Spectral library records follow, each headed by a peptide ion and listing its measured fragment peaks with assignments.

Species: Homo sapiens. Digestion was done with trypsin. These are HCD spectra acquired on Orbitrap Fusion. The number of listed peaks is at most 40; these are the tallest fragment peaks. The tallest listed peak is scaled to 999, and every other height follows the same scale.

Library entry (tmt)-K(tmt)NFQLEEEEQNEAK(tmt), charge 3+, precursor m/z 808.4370
(226.264,240)
(230.169,615) (intact tag)
(351.238,143) (b2(2+))
(376.275,526) (y1)
(410.775,297)
(424.772,288) (b3(2+))
(433.286,108)
(447.312,579) (y2)
(474.803,449)
(488.801,999) (b4(2+))
(531.347,192)
(545.343,393) (b5(2+))
(558.341,79) (y3-H2O)
(576.354,283) (y3)
(587.425,94) (b1)
(595.867,178)
(609.864,716) (b6(2+))
(660.388,142)
(674.385,539) (b7(2+))
(690.396,455) (y4)
(701.468,87) (b2)
(724.909,167)
(738.907,381) (b8(2+))
(789.433,81)
(796.758,94)
(801.434,191) (y5-NH3)
(803.428,368) (b9(2+))
(811.935,122)
(818.453,200) (y5)
(819.468,131)
(867.458,138) (b10(2+))
(947.487,200) (y6)
(976.600,204) (b4)
(1076.535,102) (y7)
(1089.677,102) (b5)
(1133.582,100)
(1205.580,131) (y8)
(1218.714,104) (b6)
(1334.605,119)
(1476.794,86) (b8)
P(correct): 0.99

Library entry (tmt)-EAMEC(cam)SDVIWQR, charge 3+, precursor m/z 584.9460
(120.081,91)
(133.042,654) (imm C(cam))
(141.102,105)
(157.061,90)
(159.091,375) (imm W)
(175.118,588) (y1)
(181.061,110)
(187.107,111)
(226.280,210)
(230.169,395) (intact tag)
(248.180,364)
(268.141,86)
(286.149,215) (y2-NH3)
(303.177,231) (y2)
(345.084,91) (internal C(cam)SD-H2O)
(345.671,94)
(359.213,339) (b1)
(363.095,92) (internal C(cam)SD)
(376.276,178)
(402.254,139) (a2)
(430.248,985) (b2)
(455.203,115)
(472.229,169) (y3-NH3)
(489.255,864) (y3)
(533.293,139) (a3)
(542.349,94)
(561.288,999) (b3)
(587.298,151)
(587.821,94)
(602.339,751) (y4)
(662.333,250) (a4)
(690.331,985) (b4)
(700.384,181)
(701.407,489) (y5)
(759.348,133)
(816.439,270) (y6)
(850.356,104) (b5)
(903.464,303) (y7)
(1052.419,557) (b7)
(1053.402,191)
P(correct): 0.99

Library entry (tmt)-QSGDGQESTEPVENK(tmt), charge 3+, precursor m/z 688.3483
(153.066,97)
(169.133,544) (internal PV-CO)
(171.076,176)
(181.060,77)
(186.087,122) (internal GQ)
(197.128,210) (internal PV)
(226.275,96)
(230.170,549) (intact tag)
(241.083,81)
(282.108,75)
(298.103,67)
(300.118,67)
(337.176,157)
(337.670,107)
(358.229,234) (b1)
(376.275,255) (y1)
(392.694,71)
(401.697,74)
(408.243,233) (y5(2+))
(445.260,180) (b2)
(466.218,98)
(490.319,435) (y2)
(502.280,187) (b3)
(601.348,106) (y3-H2O)
(617.307,644) (b4)
(619.360,717) (y3)
(674.328,287) (b5)
(691.352,117)
(718.431,256) (y4)
(774.388,107) (a6)
(802.387,607) (b6)
(815.481,999) (y5)
(903.433,88) (a7)
(931.430,285) (b7)
(1000.452,101) (b8-H2O)
(1018.461,88) (b8)
(1101.501,99) (b9-H2O)
(1119.519,68) (b9)
(1220.566,77)
(1248.548,157) (b10)
P(correct): 0.99

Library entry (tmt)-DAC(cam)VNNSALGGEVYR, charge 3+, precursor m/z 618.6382
(136.075,107) (imm Y)
(158.092,87) (y1-NH3)
(175.119,327) (y1)
(184.071,99)
(226.270,82)
(230.170,697) (intact tag)
(244.092,177) (internal GGE)
(248.180,116)
(301.243,105)
(321.155,166) (y2-NH3)
(329.237,123)
(345.197,111) (b1)
(376.275,126)
(416.233,230) (b2)
(433.251,164)
(437.250,125) (y3)
(458.280,183)
(478.210,175)
(485.255,204)
(486.723,163)
(487.218,130)
(547.273,241)
(548.269,217) (a3)
(571.364,105)
(576.263,999) (b3)
(593.325,105)
(623.315,159) (y5)
(647.335,176) (a4)
(664.364,121)
(675.330,440) (b4)
(680.334,954) (y6)
(777.448,84)
(789.374,370) (b5)
(793.418,535) (y7)
(864.454,310) (y8)
(906.489,136)
(951.491,137) (y9)
(1077.593,256)
(1078.596,285)
(1080.602,235)
P(correct): 0.99

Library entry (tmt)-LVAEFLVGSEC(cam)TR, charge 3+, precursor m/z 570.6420
(120.080,642) (imm F)
(136.076,170)
(159.091,78)
(175.119,243) (y1)
(213.086,135)
(226.258,140)
(230.170,579) (intact tag)
(237.168,78)
(310.140,193)
(343.252,176) (b1)
(376.275,999)
(400.277,265)
(432.258,101)
(442.323,164) (b2)
(443.318,211)
(458.283,118)
(471.311,893)
(473.328,591)
(513.358,117) (b3)
(545.342,120)
(556.406,209)
(584.397,634)
(614.416,74)
(617.450,103)
(642.404,555) (b4)
(646.379,76)
(663.421,137)
(672.386,118)
(673.376,91)
(683.390,264)
(703.407,272)
(709.294,388) (y6)
(761.472,97) (a5)
(789.473,362) (b5)
(808.358,174) (y7)
(816.492,92)
(842.500,76)
(893.532,103)
(931.519,102)
(1028.565,181)
P(correct): 0.99